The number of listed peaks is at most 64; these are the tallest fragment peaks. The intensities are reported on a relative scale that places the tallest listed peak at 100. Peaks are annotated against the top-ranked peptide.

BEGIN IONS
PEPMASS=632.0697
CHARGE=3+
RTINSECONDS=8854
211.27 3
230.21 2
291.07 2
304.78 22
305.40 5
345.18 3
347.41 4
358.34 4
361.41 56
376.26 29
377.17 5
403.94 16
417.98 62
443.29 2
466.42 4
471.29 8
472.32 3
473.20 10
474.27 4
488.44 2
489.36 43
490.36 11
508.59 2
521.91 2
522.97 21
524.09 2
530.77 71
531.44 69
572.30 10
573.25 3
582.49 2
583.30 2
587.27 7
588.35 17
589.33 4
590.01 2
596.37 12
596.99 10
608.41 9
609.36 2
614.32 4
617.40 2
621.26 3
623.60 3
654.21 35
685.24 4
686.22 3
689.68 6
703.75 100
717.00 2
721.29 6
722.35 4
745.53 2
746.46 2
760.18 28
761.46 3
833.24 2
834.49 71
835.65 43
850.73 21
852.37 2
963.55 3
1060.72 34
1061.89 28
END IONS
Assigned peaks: y1 +K[+229.1629] (376.26), y2 +L (489.36), y3 +V (588.35), y5 +FD (850.73), y6 +L (963.55), y7 +P (1060.72), y7++ (530.77), b3 +[+229.1629]-LGA (471.29), b4 +H (608.41), b4++ (304.78), b5++ +L (361.41), b6 +I (834.49), b6++ (417.98), b7++ +P (466.42), b8++ +L (522.97), b9++ +F (596.37), b10++ +D (654.21), b12++ +VL (760.18), y1-H2O (358.34), a3 (443.29), b11++ or y4 (703.75), y1 M+1 (377.17), y2 M+1 (490.36), y3 M+1 (589.33), b4 M+1 (609.36), b6 M+1 (835.65), y7 M+1 (1061.89)
Ranking:
1) [+229.1629]-LGAHLIPLFDVLK[+229.1629] [0.99]
Modified residues: a TMT 6/10/11-plex tag on the N-terminus and a TMT 6/10/11-plex tag on K13
Calculated mass: 1893.1857 Da
Error: +0.8 ppm
Explained intensity: 78%
Protein match: Leucine-rich repeat-containing protein 16 (PAPYR_6690, A0ABQ8UJY2)
Protein's organism: Paratrimastix pyriformis

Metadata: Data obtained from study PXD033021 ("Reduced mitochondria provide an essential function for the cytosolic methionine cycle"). The material is from Paratrimastix pyriformis. For digestion, trypsin was used. Note that the data were acquired on Orbitrap Fusion with CID fragmentation. The fragment scans are low resolution (about ±0.5 m/z).